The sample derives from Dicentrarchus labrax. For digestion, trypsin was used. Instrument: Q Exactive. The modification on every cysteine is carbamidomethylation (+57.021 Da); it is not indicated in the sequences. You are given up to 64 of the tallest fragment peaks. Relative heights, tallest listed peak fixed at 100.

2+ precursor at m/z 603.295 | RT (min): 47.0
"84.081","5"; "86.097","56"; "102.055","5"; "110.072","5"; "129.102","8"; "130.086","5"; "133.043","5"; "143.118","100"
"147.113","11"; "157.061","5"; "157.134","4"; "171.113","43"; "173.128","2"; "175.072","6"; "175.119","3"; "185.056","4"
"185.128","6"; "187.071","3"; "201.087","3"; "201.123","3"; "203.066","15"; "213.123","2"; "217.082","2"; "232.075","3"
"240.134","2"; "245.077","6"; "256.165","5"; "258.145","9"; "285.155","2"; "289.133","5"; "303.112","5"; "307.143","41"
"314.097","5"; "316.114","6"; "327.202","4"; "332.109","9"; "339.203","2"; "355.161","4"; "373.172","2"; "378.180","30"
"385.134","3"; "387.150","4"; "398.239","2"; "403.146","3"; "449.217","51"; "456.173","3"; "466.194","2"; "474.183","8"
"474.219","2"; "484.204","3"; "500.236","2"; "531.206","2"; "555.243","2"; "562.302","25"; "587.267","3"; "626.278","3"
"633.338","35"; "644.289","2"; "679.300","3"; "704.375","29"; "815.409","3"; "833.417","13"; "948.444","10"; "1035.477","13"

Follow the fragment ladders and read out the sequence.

For the precursor at m/z 603.295 in charge state 2+, the neutral mass is 1204.575 Da.

y ions, from the C-terminus, starting at water plus a proton (19.018):
y1 147.113: +128.095 = K
y2 307.143: +160.030 = C(+57.02)
y3 378.180: +71.037 = A
y4 449.217: +71.037 = A
y5 562.302: +113.085 = L/I
y6 633.338: +71.036 = A
y7 704.375: +71.037 = A
y8 833.417: +129.042 = E
y9 948.444: +115.027 = D
y10 1035.477: +87.033 = S
From the final y ion to the whole peptide (MH+): 170.11 = a gap that may be A + V, or G + L/I (this step gives no order)

Beginning at a proton (1.007), read the b ions from the N-terminus:
b2 171.113: +170.106 = a gap that may be A + V, or G + L/I (this step gives no order)
b3 258.145: +87.032 = S
b4 373.172: +115.027 = D
b 644.289: +271.117 = a gap that may be D + R (this step gives no order)

These steps get as far as [gap 170.106]SDEAALAACK, leaving the gaps open. Read L as L or I.

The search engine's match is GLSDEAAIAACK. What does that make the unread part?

GL accounts for the 170.106 gap (calc. 170.106).
The whole peptide comes to 1204.576 Da, against 1204.575 measured.

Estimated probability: 0.99
Annotated peaks: 84.081 = Imm-K-NH3; 86.097 = Imm-L/I; 102.055 = Imm-E; 129.102 = y1-H2O; 130.086 = y1-NH3; 133.043 = Imm-C(cam); 143.118 = a2; 147.113 = y1; 157.134 = internal AI-CO; 171.113 = b2; 173.128 = internal LS-CO; 175.072 = internal SD-CO; 185.056 = internal SD-H2O; 185.128 = internal AI; 201.087 = internal EA; 201.123 = internal LS; 203.066 = internal SD; 217.082 = internal DE-CO; 232.075 = internal AC; 240.134 = b3-H2O; 245.077 = internal DE; 256.165 = internal AAI; 258.145 = b3; 289.133 = y2-H2O; 303.112 = internal AAC; 307.143 = y2; 314.097 = internal SDE-H2O; 316.114 = internal DEA; 327.202 = internal AAIA; 332.109 = internal SDE; 355.161 = b4-H2O; 373.172 = b4; 378.180 = y3; 387.150 = internal DEAA; 403.146 = internal SDEA; 449.217 = y4; 484.204 = b5-H2O; 555.243 = b6-H2O; 562.302 = y5; 626.278 = b7-H2O; 633.338 = y6; 644.289 = b7; 704.375 = y7; 815.409 = y8-H2O; 833.417 = y8; 948.444 = y9; 1035.477 = y10